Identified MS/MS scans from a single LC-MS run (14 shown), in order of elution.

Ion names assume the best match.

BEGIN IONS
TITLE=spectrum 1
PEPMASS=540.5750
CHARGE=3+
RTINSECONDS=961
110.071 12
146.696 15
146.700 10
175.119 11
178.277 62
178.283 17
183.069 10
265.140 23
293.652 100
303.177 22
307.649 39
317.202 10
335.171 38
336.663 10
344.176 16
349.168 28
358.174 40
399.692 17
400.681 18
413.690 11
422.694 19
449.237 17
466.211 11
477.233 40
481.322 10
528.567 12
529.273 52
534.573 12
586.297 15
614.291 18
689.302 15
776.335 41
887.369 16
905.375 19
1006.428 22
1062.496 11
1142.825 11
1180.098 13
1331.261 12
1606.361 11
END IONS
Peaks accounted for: 175.119 [y1+ +R] | 303.177 [y3+ +GA] | 529.273 [y5+ +PE] | 265.140 [y5++] | 689.302 [y6+ +C(cam)] | 776.335 [y7+ +S] | 905.375 [y8+ +E] | 1006.428 [y9+ +T] | 317.202 [b1+ +(tmt)-S] | 477.233 [b2+ +C(cam)] | 614.291 [b3+ +H] | 307.649 [b3++] | 358.174 [b4++ +T] | 422.694 [b5++ +E] | 466.211 [b6++ +S] | 887.369 [y8-H2O+] | 349.168 [b4-H2O++] | 413.690 [b5-H2O++] | 449.237 [a2+] | 586.297 [a3+] | 534.573 [precursor-H2O+++] | 110.071 [imm H]
Candidate sequences:
1. (tmt)-SC(cam)HTESC(cam)PEGAR - almost certain, 99%

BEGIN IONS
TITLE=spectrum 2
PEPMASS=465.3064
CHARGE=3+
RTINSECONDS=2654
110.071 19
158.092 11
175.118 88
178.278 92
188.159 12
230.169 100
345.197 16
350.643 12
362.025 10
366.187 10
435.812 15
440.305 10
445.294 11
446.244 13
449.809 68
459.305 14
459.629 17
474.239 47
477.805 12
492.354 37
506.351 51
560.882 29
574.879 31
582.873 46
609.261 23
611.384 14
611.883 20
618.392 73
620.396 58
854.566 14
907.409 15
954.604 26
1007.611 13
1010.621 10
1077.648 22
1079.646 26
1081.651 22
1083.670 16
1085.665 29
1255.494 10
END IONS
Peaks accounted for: 175.118 [y1+ +R] | 954.604 [y6+] | 477.805 [y6++] | 440.305 [b2+ +(tmt)-PI] | 449.809 [b4++ +TK(tmt)] | 506.351 [b5++ +I] | 574.879 [b6++ +H] | 158.092 [y1-NH3+] | 366.187 [y3-NH3+] | 459.305 [precursor-H2O+++] | 459.629 [precursor-NH3+++] | 110.071 [imm H] | 230.169 [tag ion]
Candidate sequences:
1. (tmt)-PITK(tmt)IHAR - almost certain, 98%

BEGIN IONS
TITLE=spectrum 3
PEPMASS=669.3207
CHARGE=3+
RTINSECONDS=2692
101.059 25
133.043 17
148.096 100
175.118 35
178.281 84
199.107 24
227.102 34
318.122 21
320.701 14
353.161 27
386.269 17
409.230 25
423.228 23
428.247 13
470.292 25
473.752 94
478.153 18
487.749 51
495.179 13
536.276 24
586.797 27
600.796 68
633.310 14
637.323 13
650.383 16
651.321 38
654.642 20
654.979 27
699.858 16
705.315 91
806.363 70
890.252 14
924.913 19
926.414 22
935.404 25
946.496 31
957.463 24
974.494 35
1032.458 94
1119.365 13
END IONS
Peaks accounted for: 175.118 [y1+ +R] | 495.179 [y3+ +C(cam)C(cam)] | 705.315 [y5+ +PL] | 353.161 [y5++] | 806.363 [y6+ +T] | 935.404 [y7+ +E] | 1032.458 [y8+ +P] | 386.269 [b1+ +(tmt)-R] | 423.228 [b5++] | 974.494 [b6+ +E] | 487.749 [b6++] | 536.276 [b7++ +P] | 600.796 [b8++ +E] | 651.321 [b9++ +T] | 318.122 [y2-NH3+] | 478.153 [y3-NH3+] | 470.292 [b2-NH3+] | 957.463 [b6-NH3+] | 946.496 [a6+] | 199.107 [int(TP)] | 227.102 [int(EP)] | 133.043 [imm C(cam)]
Candidate sequences:
1. (tmt)-RTPTC(cam)EPETPLC(cam)C(cam)R - almost certain, 99%

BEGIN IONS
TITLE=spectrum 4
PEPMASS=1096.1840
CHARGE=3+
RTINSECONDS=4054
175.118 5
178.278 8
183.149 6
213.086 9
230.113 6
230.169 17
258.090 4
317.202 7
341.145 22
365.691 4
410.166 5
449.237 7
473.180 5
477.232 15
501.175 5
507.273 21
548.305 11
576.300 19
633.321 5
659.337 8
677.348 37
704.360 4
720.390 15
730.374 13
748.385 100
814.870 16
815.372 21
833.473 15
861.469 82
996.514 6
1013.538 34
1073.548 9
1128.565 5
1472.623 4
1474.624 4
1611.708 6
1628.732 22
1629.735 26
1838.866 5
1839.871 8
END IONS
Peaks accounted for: 175.118 [y1+ +R] | 1013.538 [y6+] | 507.273 [y6++] | 1128.565 [y7+ +D] | 1628.732 [y11+] | 814.870 [y11++] | 1838.866 [y13+ +PL] | 317.202 [b1+ +(tmt)-S] | 477.232 [b2+ +C(cam)] | 576.300 [b3+ +V] | 677.348 [b4+ +T] | 748.385 [b5+ +A] | 861.469 [b6+ +I] | 1073.548 [b8+ +PD] | 996.514 [y6-NH3+] | 1611.708 [y11-NH3+] | 659.337 [b4-H2O+] | 730.374 [b5-H2O+] | 449.237 [a2+] | 548.305 [a3+] | 720.390 [a5+] | 833.473 [a6+] | 213.086 [int(PD)] | 258.090 [int(PC(cam))] | 341.145 [int(PDQ)] | 473.180 [int(QC(cam)SP)] | 501.175 [int(PDQC(cam))] | 230.169 [tag ion] | 815.372 [y11++ 13C] | 1629.735 [y11+ 13C] | 1839.871 [y13+ 13C]
Candidate sequences:
1. (tmt)-SC(cam)VTAIPDQC(cam)SPLPC(cam)NEDGYK(tmt)TC(cam)R - almost certain, 99%

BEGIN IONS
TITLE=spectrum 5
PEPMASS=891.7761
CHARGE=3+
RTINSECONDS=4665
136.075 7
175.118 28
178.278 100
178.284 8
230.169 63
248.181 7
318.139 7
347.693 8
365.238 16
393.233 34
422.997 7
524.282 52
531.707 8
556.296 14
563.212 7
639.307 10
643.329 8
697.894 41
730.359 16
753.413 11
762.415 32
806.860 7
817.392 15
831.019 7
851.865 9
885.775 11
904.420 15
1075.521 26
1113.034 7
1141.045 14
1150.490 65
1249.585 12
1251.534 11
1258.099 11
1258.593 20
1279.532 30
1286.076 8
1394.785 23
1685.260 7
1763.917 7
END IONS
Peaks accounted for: 175.118 [y1+ +R] | 524.282 [y4+ +YVS] | 639.307 [y5+ +D] | 1394.785 [y10+] | 697.894 [y10++] | 762.415 [y11++ +E] | 1141.045 [y18++] | 393.233 [b1+ +(tmt)-Y] | 556.296 [b2+ +Y] | 643.329 [b3+ +S] | 730.359 [b4+ +S] | 817.392 [b5+ +S] | 904.420 [b6+ +S] | 1150.490 [b8+ +MD] | 1279.532 [b9+ +E] | 1075.521 [b15++] | 753.413 [y11-H2O++] | 365.238 [a1+] | 1251.534 [a9+] | 885.775 [precursor-H2O+++] | 136.075 [imm Y] | 230.169 [tag ion]
Candidate sequences:
1. (tmt)-YYSSSSMDEPTSLK(tmt)DYVSR - almost certain, 99%

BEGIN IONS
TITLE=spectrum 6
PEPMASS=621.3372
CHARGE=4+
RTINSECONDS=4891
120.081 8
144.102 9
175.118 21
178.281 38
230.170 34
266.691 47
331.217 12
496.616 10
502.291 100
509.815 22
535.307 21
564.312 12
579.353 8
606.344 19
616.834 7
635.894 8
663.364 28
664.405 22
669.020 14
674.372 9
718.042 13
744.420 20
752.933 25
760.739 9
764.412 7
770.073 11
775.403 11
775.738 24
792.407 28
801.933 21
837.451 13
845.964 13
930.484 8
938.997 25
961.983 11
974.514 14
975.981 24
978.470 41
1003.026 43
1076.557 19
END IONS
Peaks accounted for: 175.118 [y1+ +R] | 266.691 [y2++ +K(tmt)] | 509.815 [y6++] | 752.933 [y10++] | 502.291 [y10+++] | 845.964 [y12++ +AD] | 564.312 [y12+++] | 938.997 [y14++ +GE] | 974.514 [y15++ +A] | 1003.026 [y16++ +G] | 669.020 [y16+++] | 1076.557 [y17++ +F] | 718.042 [y17+++] | 331.217 [b1+ +(tmt)-T] | 535.307 [b3+ +FG] | 606.344 [b4+ +A] | 663.364 [b5+ +G] | 792.407 [b6+ +E] | 978.470 [b8+ +AD] | 975.981 [b16++] | 770.073 [b17+++ +K(tmt)] | 579.353 [y7-NH3++] | 635.894 [y8-NH3++] | 664.405 [y9-NH3++] | 744.420 [y10-NH3++] | 801.933 [y11-NH3++] | 837.451 [y12-NH3++] | 930.484 [y14-NH3++] | 764.412 [a6+] | 616.834 [precursor-H2O++++] | 120.081 [imm F] | 230.170 [tag ion]
Candidate sequences:
1. (tmt)-TFGAGEADC(cam)GLRPLFEK(tmt)R - almost certain, 99%

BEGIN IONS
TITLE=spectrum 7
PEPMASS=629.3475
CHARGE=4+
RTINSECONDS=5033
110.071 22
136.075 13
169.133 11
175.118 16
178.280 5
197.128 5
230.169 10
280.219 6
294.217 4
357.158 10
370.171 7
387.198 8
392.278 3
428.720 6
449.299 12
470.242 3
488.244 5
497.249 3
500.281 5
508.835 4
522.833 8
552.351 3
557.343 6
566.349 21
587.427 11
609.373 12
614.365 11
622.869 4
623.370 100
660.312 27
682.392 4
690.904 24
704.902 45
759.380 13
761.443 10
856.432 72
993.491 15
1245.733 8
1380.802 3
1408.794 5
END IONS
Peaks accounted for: 175.118 [y1+ +R] | 387.198 [y3+ +PD] | 500.281 [y4+ +L] | 660.312 [y5+ +C(cam)] | 759.380 [y6+ +V] | 856.432 [y7+ +P] | 428.720 [y7++] | 993.491 [y8+ +H] | 497.249 [y8++] | 587.427 [b1+ +(tmt)-K(tmt)] | 294.217 [b1++] | 392.278 [b3++ +PV] | 449.299 [b4++ +N] | 522.833 [b5++ +F] | 566.349 [b6++ +S] | 1245.733 [b7+ +N] | 623.370 [b7++] | 1408.794 [b8+ +Y] | 704.902 [b8++] | 761.443 [b9++ +I] | 370.171 [y3-NH3+] | 488.244 [y8-H2O++] | 557.343 [b6-H2O++] | 614.365 [b7-H2O++] | 1380.802 [a8+] | 169.133 [int(PV-CO)] | 197.128 [int(PV)] | 357.158 [int(PVC(cam))] | 470.242 [int(PVC(cam)L)] | 110.071 [imm H] | 136.075 [imm Y] | 230.169 [tag ion]
Candidate sequences:
1. (tmt)-K(tmt)PVNFSNYIHPVC(cam)LPDR - almost certain, 99%

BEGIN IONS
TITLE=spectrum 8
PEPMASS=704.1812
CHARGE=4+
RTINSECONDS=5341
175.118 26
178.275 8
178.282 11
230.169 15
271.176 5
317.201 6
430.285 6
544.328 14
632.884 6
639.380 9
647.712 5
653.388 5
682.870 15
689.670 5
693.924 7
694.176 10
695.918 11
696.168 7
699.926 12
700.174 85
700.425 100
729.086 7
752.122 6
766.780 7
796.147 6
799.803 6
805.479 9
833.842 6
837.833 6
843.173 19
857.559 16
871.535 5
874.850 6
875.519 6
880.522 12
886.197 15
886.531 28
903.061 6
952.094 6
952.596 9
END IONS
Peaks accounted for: 175.118 [y1+ +R] | 857.559 [y7+] | 952.094 [y14++] | 317.201 [b1+ +(tmt)-S] | 430.285 [b2+ +L] | 544.328 [b3+ +N] | 271.176 [y2-NH3+] | 699.926 [precursor-NH3++++] | 230.169 [tag ion] | 952.596 [y14++ 13C]
Candidate sequences:
1. (tmt)-SLNPNRVTFK(tmt)ANRPFLVLIR - highly likely, 90%

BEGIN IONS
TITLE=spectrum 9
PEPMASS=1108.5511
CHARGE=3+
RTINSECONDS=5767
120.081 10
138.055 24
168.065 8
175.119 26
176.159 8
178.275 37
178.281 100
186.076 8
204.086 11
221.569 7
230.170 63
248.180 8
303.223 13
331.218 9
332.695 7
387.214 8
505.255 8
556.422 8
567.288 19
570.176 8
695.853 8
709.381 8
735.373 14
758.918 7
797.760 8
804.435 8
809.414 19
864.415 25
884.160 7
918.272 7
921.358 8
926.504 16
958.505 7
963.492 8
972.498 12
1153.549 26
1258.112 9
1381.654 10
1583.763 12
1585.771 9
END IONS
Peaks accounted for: 175.119 [y1+ +R] | 567.288 [y5+] | 809.414 [y7+ +IE] | 1153.549 [y10+ +TQD] | 1381.654 [y12+ +ID] | 926.504 [y14++ +LK(tmt)] | 331.218 [b1+ +(tmt)-T] | 735.373 [b5+] | 864.415 [b6+ +E] | 963.492 [b7+ +V] | 1258.112 [b18++] | 303.223 [a1+] | 120.081 [imm F] | 230.170 [tag ion]
Candidate sequences:
1. (tmt)-TSTSEEVC(cam)SFDLK(tmt)IDTQDIEASSFR - highly likely, 90%

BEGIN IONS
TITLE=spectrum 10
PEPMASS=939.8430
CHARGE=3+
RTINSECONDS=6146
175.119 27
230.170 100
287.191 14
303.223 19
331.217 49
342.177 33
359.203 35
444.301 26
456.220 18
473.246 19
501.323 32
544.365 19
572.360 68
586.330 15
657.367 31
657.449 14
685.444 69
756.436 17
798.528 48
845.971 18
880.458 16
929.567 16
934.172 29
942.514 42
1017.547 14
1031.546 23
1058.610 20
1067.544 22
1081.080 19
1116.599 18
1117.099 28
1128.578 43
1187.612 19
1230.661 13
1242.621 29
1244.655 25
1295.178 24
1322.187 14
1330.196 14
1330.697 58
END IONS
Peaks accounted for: 175.119 [y1+ +R] | 359.203 [y3+ +PS] | 473.246 [y4+ +N] | 586.330 [y5+ +L] | 657.367 [y6+ +A] | 756.436 [y7+ +V] | 942.514 [y8+ +W] | 1128.578 [y10+ +GE] | 1242.621 [y11+ +N] | 880.458 [y13++ +C(cam)K(tmt)] | 1187.612 [y19++] | 331.217 [b1+ +(tmt)-T] | 444.301 [b2+ +L] | 501.323 [b3+ +G] | 572.360 [b4+ +A] | 685.444 [b5+ +I] | 798.528 [b6+ +I] | 929.567 [b7+ +M] | 1058.610 [b8+ +E] | 1031.546 [b14++] | 1081.080 [b15++ +V] | 1116.599 [b16++ +A] | 342.177 [y3-NH3+] | 456.220 [y4-NH3+] | 303.223 [a1+] | 544.365 [a4+] | 657.449 [a5+] | 934.172 [precursor-NH3+++] | 230.170 [tag ion] | 1117.099 [b16++ 13C]
Candidate sequences:
1. (tmt)-TLGAIIMEC(cam)K(tmt)NGEWVALNPSR - almost certain, 99%

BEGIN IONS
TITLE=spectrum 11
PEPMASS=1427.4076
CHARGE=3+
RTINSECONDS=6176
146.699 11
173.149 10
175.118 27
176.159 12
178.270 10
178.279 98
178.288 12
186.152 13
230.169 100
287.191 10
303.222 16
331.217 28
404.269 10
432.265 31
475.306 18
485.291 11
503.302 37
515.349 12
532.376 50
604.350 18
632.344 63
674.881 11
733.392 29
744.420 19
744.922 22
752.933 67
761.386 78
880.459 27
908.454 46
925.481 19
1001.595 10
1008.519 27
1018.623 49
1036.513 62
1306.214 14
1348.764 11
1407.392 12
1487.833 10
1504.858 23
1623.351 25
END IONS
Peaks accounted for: 175.118 [y1+ +R] | 532.376 [y2+ +K(tmt)] | 1018.623 [y6+] | 1504.858 [y10+] | 752.933 [y10++] | 331.217 [b1+ +(tmt)-T] | 432.265 [b2+ +T] | 503.302 [b3+ +A] | 632.344 [b4+ +E] | 761.386 [b5+ +E] | 908.454 [b6+ +F] | 1036.513 [b7+ +Q] | 515.349 [y2-NH3+] | 1001.595 [y6-NH3+] | 1487.833 [y10-NH3+] | 744.420 [y10-NH3++] | 485.291 [b3-H2O+] | 303.222 [a1+] | 404.269 [a2+] | 475.306 [a3+] | 604.350 [a4+] | 733.392 [a5+] | 880.459 [a6+] | 1008.519 [a7+] | 230.169 [tag ion] | 744.922 [y10-NH3++ 13C]
Candidate sequences:
1. (tmt)-TTAEEFQPFFNEK(tmt)TFGAGEADC(cam)GLRPLFEK(tmt)R - highly likely, 90%

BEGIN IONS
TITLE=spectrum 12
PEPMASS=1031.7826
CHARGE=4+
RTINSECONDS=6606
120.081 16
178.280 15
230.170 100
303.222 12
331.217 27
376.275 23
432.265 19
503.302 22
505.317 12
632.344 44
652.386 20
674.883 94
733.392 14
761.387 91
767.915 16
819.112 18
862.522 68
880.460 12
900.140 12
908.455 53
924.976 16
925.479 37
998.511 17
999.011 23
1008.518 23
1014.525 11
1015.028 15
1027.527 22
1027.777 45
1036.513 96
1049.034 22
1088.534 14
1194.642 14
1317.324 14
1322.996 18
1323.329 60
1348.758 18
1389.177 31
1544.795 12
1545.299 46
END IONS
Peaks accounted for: 376.275 [y1+ +K(tmt)] | 505.317 [y2+ +E] | 652.386 [y3+ +F] | 862.522 [y5+ +PL] | 1348.758 [y9+] | 674.883 [y9++] | 767.915 [y11++ +AD] | 924.976 [y15++] | 998.511 [y16++ +F] | 1049.034 [y17++ +T] | 1544.795 [y23++] | 331.217 [b1+ +(tmt)-T] | 432.265 [b2+ +T] | 503.302 [b3+ +A] | 632.344 [b4+ +E] | 761.387 [b5+ +E] | 908.455 [b6+ +F] | 1036.513 [b7+ +Q] | 1014.525 [b13++] | 303.222 [a1+] | 733.392 [a5+] | 880.460 [a6+] | 1008.518 [a7+] | 1027.527 [precursor-NH3++++] | 120.081 [imm F] | 230.170 [tag ion] | 999.011 [y16++ 13C] | 1015.028 [b13++ 13C] | 1027.777 [precursor-NH3++++ 13C]
Candidate sequences:
1. (tmt)-TTAEEFQPFFNEK(tmt)TFGAGEADC(cam)GLRPLFEK(tmt) - almost certain, 99%

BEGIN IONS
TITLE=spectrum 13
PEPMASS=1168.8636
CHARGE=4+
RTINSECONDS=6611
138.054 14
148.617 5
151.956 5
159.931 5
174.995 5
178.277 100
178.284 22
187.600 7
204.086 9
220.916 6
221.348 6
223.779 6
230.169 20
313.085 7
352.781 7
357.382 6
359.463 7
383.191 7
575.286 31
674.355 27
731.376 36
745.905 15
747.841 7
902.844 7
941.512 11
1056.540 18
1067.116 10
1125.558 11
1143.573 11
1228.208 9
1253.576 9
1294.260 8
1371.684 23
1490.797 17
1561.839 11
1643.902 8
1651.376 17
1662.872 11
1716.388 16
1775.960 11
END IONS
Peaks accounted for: 1490.797 [y11+] | 745.905 [y11++] | 1561.839 [y12+ +A] | 1662.872 [y13+ +T] | 1775.960 [y14+ +L] | 1067.116 [y15++ +K(tmt)] | 1651.376 [y25++] | 575.286 [b3+ +(tmt)-SEE] | 674.355 [b4+ +V] | 731.376 [b5+ +G] | 941.512 [b7+ +PL] | 1056.540 [b8+ +D] | 1143.573 [b9+ +S] | 1371.684 [b11+ +VE] | 1228.208 [y18-H2O++] | 1125.558 [b9-H2O+] | 383.191 [int(EVGP)] | 230.169 [tag ion]
Candidate sequences:
1. (tmt)-SEEVGPLDSVEPTEEEENQVIK(tmt)LTAPVEIGMK(tmt)MNSR - highly likely, 90%

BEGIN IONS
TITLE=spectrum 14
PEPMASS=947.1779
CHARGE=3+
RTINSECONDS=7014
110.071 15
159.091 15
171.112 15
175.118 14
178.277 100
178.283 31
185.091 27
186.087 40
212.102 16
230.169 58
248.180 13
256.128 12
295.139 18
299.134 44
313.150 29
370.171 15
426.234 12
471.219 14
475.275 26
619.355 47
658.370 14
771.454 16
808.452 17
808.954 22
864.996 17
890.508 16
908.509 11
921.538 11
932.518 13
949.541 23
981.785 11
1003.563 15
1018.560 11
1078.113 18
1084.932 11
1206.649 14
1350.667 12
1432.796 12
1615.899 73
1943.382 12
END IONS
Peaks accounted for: 175.118 [y1+ +R] | 949.541 [y6+] | 475.275 [y6++] | 1615.899 [y12+] | 808.452 [y12++] | 864.996 [y13++ +L] | 921.538 [y14++ +L] | 185.091 [b2+ +(ac)-AA] | 299.134 [b3+ +N] | 370.171 [b4+ +A] | 471.219 [b5+ +T] | 932.518 [y6-NH3+] | 295.139 [int(TNP-H2O)] | 313.150 [int(TNP)] | 426.234 [int(PSQL)] | 230.169 [tag ion] | 808.954 [y12++ 13C]
Candidate sequences:
1. (ac)-AANATTNPSQLLPLELVDK(tmt)C(cam)IGSR - highly likely, 90%

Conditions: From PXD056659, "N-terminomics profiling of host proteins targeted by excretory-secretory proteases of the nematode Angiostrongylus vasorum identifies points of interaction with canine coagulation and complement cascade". The study covers Canis lupus familiaris and Angiostrongylus vasorum. Sample conditions: material: serum; health: healthy; tmt channels: Angiostrongylus vasorum ESP-treated and PBS control, 5 dogs each; extract: post-polymer N-terminal peptides (TAILS). The protease used was trypsin. MS/MS on Orbitrap Fusion Lumos, fragmentation by HCD.